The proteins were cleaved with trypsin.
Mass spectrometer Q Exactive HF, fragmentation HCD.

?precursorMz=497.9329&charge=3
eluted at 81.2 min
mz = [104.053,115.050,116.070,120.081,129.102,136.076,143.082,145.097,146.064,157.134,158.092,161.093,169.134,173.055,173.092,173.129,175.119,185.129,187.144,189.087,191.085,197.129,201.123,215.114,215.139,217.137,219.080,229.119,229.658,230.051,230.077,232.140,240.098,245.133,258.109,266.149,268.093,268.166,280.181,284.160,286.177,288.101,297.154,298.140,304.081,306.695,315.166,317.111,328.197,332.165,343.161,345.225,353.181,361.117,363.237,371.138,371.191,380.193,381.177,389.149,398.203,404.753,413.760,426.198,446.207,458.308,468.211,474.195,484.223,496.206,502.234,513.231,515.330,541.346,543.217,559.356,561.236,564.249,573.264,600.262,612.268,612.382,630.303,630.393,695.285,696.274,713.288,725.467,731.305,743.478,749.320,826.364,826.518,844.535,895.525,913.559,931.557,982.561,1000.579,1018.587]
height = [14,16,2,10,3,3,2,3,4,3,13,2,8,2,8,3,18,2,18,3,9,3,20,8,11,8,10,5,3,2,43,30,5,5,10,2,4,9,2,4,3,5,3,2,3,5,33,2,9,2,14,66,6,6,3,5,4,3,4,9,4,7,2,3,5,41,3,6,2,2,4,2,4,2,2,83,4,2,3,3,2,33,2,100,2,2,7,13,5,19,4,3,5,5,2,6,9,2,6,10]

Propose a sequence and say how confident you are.
  GGDIMSSTIATLLGR | 99%

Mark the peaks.
104.053  immonium M
115.050  b2
145.097  int AT-CO
157.134  int IA-CO
158.092  y1-NH3
161.093  int ST-CO
173.055  int GD
173.092  int AT
175.119  y1
185.129  int IA
187.144  int TI-CO
189.087  int ST
191.085  int MS-CO
197.129  int TI-H2O
201.123  int DI-CO
215.114  y2-NH3
215.139  int TI
217.137  int IM-CO
219.080  int MS
229.119  int DI
229.658  y4 2+
230.077  b3
232.140  y2
245.133  int IM
268.166  int TIA-H2O
280.181  y5 2+
286.177  int TIA
306.695  y6-H2O 2+
315.166  a4
328.197  y3-NH3
332.165  int IMS
343.161  b4
345.225  y3
363.237  y7-H2O 2+
413.760  y8-H2O 2+
458.308  y4
541.346  y5-H2O
559.356  y5
561.236  b6
612.382  y6-H2O
630.393  y6
725.467  y7-H2O
731.305  b8-H2O
743.478  y7
749.320  b8
826.518  y8-H2O
931.557  y9
1000.579  y10-H2O
1018.587  y10

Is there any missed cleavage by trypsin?
No missed sites.

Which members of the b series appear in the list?
b2, b3, b4, b6 and b8.

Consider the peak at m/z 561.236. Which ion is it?
At m/z 561.236 the ion is b6, which denotes the first 6 residues (GGDIMS), charge 1+.